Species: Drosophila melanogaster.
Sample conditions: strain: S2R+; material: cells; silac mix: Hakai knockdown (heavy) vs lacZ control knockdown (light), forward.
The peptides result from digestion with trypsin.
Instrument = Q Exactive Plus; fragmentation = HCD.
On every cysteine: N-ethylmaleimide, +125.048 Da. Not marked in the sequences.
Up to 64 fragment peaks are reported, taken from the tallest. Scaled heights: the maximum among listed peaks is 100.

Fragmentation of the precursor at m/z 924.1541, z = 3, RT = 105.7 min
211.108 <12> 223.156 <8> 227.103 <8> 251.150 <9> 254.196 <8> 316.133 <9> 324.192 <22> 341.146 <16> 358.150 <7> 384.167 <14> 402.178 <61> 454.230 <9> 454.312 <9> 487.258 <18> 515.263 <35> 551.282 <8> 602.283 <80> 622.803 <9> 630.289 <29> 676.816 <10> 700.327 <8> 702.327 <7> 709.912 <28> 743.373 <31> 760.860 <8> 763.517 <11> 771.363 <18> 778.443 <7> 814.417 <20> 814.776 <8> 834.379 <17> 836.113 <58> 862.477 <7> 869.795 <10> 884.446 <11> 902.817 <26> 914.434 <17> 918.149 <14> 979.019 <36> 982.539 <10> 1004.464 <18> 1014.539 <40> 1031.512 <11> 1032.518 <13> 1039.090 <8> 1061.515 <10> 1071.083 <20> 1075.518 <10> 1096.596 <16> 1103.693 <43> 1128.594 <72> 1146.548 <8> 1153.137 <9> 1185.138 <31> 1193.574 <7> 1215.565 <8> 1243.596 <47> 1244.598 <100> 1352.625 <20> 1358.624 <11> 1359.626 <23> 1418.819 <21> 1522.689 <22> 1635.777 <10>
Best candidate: YTHIDIAGSAGEHPAM(ox)PTAAPLVSLVK(+8)
Reliability: fairly confident, 90%
Modifications: oxidation on M16 and a heavy SILAC label on K27; Theoretical neutral mass: 2769.4251 Da; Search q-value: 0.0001; From protein: Dipeptidase B, isoform A (Dip-B, Q9VFQ9); Residues: 477-503; Species: Drosophila melanogaster; Order not shown by the fragments: G8-E12, P14-A15, P17-A20, P21-V23, S24-L25, V26-K27
Marked peaks:
211.108 <12> [none] 223.156 <8> [int(HI-CO)] 227.103 <8> [none] 251.150 <9> [int(HI)] 254.196 <8> [y2] 316.133 <9> [int(PAM(ox))] 324.192 <22> [none] 341.146 <16> [none] 358.150 <7> [none] 384.167 <14> [b3-H2O] 402.178 <61> [b3] 454.230 <9> [none] 454.312 <9> [y4] 487.258 <18> [none] 515.263 <35> [b4] 551.282 <8> [none] 602.283 <80> [none] 622.803 <9> [none] 630.289 <29> [b5] 676.816 <10> [b13++] 700.327 <8> [none] 702.327 <7> [none] 709.912 <28> [y14++] 743.373 <31> [b6] 760.860 <8> [b15++] 763.517 <11> [y7] 771.363 <18> [none] 778.443 <7> [y15++] 814.417 <20> [b7] 814.776 <8> [none] 834.379 <17> [b16++] 836.113 <58> [y25+++] 862.477 <7> [y17-H2O++] 869.795 <10> [y26+++] 884.446 <11> [none] 902.817 <26> [p-CH4SO+++] 914.434 <17> [none] 918.149 <14> [p-H2O+++] 979.019 <36> [y20++] 982.539 <10> [y21-CH4SO++] 1004.464 <18> [b20++] 1014.539 <40> [y21++] 1031.512 <11> [none] 1032.518 <13> [none] 1039.090 <8> [none] 1061.515 <10> [none] 1071.083 <20> [y22++] 1075.518 <10> [none] 1096.596 <16> [y23-CH4SO++] 1103.693 <43> [y11] 1128.594 <72> [y23++] 1146.548 <8> [none] 1153.137 <9> [y24-CH4SO++] 1185.138 <31> [y24++] 1193.574 <7> [b24-H2O++] 1215.565 <8> [b12] 1243.596 <47> [none] 1244.598 <100> [none] 1352.625 <20> [b13] 1358.624 <11> [none] 1359.626 <23> [none] 1418.819 <21> [y14] 1522.689 <22> [none] 1635.777 <10> [none]